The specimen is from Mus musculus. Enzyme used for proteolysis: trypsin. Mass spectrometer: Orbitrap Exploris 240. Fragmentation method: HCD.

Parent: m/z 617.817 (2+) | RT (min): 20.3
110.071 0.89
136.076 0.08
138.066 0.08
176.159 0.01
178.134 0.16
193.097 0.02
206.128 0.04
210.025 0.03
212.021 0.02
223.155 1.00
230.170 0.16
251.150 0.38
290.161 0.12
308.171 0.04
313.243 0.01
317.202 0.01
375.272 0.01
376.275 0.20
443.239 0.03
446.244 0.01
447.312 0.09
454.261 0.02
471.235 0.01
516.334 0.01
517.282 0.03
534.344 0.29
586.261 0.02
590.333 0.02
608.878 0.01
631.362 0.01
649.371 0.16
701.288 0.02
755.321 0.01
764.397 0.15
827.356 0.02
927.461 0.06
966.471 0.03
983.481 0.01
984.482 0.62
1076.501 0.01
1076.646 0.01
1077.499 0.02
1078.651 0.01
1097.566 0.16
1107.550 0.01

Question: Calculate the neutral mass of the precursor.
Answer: First m/z − 1.00728, then × 2: 1233.619 Da.

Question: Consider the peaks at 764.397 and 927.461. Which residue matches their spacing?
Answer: Between the peaks lies a gap of 163.064, matching tyrosine (Y), for which the residue mass is 163.063.

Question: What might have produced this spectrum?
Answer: HIGYDDSAK[TMT6plex] (confidence 99%)

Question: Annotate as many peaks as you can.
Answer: 376.275 (y1); 447.312 (y2); 534.344 (y3); 649.371 (y4); 764.397 (y5); 927.461 (y6); 984.482 (y7); 1097.566 (y8); 251.150 (b2); 308.171 (b3); 471.235 (b4); 586.261 (b5); 701.288 (b6); 516.334 (y3-H2O); 631.362 (y4-H2O); 966.471 (y7-H2O); 290.161 (b3-H2O); 223.155 (a2); 443.239 (a4); 110.071 (Imm-H); 136.076 (Imm-Y); 230.170 (cleaved tag)